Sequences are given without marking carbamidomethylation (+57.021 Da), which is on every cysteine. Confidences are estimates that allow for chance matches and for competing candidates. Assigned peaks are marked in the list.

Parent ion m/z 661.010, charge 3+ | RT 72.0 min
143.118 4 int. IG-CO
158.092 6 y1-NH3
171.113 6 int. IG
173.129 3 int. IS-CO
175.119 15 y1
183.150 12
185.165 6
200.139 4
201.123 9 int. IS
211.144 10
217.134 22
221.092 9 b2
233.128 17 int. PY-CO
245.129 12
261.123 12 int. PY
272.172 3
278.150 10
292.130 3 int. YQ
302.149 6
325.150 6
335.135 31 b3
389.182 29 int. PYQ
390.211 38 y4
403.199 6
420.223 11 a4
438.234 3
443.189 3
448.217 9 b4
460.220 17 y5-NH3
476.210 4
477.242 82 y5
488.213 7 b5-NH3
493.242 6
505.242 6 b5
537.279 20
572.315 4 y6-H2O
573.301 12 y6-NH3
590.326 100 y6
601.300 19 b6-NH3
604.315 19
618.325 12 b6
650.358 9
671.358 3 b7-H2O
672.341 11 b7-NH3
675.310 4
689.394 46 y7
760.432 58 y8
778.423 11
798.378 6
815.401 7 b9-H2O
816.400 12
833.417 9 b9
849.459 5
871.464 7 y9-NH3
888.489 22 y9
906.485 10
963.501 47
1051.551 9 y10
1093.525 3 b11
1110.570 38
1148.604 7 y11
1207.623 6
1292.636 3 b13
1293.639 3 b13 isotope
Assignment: YGNIGIAGSPYQAVISGTGR (0.99)
Mods: none | Chemical formula: C87H137N25O28 | Bonds covered: 14 of 19 | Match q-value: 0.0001 | Protein match: Filamin-A (DPMN_032751, A0A9D4RKE0) | Stretches of unproven order: Y1-G2, A7-S9, G17-G19

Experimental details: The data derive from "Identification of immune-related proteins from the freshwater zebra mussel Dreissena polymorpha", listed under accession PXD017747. Origin (species): Dreissena polymorpha. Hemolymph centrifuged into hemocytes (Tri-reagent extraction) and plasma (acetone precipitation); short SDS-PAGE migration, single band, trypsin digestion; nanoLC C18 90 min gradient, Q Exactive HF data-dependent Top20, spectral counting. Peptides were produced with trypsin as the protease. Analysis was carried out on Q Exactive HF.